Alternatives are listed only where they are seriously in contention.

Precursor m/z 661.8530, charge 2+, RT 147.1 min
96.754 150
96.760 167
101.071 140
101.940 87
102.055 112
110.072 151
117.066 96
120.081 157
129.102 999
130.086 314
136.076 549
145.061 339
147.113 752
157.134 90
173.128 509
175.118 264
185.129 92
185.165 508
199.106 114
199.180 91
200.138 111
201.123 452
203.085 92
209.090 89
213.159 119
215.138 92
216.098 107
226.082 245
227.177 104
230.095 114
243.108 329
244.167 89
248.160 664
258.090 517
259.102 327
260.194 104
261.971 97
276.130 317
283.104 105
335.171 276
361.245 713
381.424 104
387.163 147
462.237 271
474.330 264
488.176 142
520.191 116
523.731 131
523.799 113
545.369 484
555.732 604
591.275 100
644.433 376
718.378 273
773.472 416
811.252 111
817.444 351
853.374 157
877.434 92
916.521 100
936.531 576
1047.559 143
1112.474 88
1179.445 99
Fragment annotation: 147.113 y1, 248.160 y2, 361.245 y3, 474.330 y4, 545.369 y5, 644.433 y6, 773.472 y7, 936.531 y8, 145.061 b2, 259.102 b3, 387.163 b4, 129.102 y1-H2O, 130.086 y1-NH3, 1047.559 y9-NH3, 523.799 y9-H2O++, 117.066 a2, 101.071 imm(Q), 102.055 imm(E), 136.076 imm(Y)
Putative peptide: SGNQYEVAIITK (very strong, 99%)
Mods: none
Monoisotopic mass: 1321.6878 Da
Precursor error: +2.8 ppm
Matched intensity: 47%
Backbone bonds with an ion: 10 of 11
Source protein: Proteasome subunit beta (TRIADDRAFT_23895, B3RTI1)
Position in protein: 224-235
Order taken from the database: S1-G2

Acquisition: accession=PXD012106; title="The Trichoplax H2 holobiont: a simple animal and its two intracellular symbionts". The biological material was derived from Trichoplax sp. H2. Experimental condition: material: whole animals. Digestion protease: trypsin. The spectra come from Q Exactive, and fragmentation was by HCD.